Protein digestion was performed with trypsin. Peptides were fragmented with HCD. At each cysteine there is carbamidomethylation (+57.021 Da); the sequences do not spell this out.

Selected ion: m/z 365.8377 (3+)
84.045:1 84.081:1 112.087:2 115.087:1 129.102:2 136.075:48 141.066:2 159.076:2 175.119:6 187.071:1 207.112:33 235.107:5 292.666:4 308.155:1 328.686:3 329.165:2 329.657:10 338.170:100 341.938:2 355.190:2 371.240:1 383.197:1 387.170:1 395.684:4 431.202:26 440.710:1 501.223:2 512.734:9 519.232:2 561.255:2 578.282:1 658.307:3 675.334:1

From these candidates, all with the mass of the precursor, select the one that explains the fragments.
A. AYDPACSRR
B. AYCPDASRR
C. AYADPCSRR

The answer is C. Matched ions (b and y): 5 for A, 4 for B and 8 for C.

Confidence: near certain
Fragment annotation:
175.119 y1+
578.282 y4+
675.334 y5+
338.170 y5++
395.684 y6++
431.202 y7++
512.734 y8++
235.107 b2+
561.255 y4-NH3+
658.307 y5-NH3+
329.165 y5-H2O++
329.657 y5-NH3++
387.170 y6-NH3++
207.112 a2+
159.076 int AD-CO
187.071 int AD
501.223 int PCSR
112.087 immonium R-NH3
136.075 immonium Y